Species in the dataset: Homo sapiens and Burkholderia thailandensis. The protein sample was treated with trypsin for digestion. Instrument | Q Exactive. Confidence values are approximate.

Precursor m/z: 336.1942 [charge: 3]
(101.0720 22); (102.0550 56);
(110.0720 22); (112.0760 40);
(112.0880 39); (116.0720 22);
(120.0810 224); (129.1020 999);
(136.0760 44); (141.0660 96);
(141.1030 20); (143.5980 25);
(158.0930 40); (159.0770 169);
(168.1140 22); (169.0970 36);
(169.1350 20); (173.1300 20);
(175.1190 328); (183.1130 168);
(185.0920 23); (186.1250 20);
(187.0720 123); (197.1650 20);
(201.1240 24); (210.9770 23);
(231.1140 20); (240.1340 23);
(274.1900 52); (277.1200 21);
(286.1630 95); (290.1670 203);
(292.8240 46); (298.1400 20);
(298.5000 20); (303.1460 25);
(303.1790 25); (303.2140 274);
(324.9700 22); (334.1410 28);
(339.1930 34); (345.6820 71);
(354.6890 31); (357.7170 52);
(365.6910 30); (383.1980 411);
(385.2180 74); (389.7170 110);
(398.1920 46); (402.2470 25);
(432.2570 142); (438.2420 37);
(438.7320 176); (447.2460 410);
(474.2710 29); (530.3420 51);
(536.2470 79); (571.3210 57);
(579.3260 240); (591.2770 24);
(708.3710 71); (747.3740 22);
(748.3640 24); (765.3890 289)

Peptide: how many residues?
Peptide length = 8 residues.

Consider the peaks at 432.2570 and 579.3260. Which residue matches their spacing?
Between the peaks lies a gap of 147.0690, matching phenylalanine (F), for which the residue mass is 147.0684.

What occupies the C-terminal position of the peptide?
That is arginine (R).

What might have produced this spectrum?
1. LKGEFEKR, 0.99

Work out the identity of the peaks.
y1 at 175.12; y2 at 303.21; y3 at 432.26; y4 at 579.33; y4++ at 290.17; y5 at 708.37; y5++ at 354.69; y6 at 765.39; y6++ at 383.20; y7++ at 447.25; y7+++ at 298.50; y1-NH3 at 158.09; y2-NH3++ at 143.60; y5-H2O++ at 345.68; y6-H2O at 747.37; y6-NH3 at 748.36; y7-H2O++ at 438.24; y7-NH3++ at 438.73; b3-H2O++ at 141.10; int(GE-CO) at 159.08; int(KG) at 186.13; int(GE) at 187.07; int(EF) at 277.12; int(GEF) at 334.14; imm E at 102.06; imm R-NH3 at 112.09; imm F at 120.08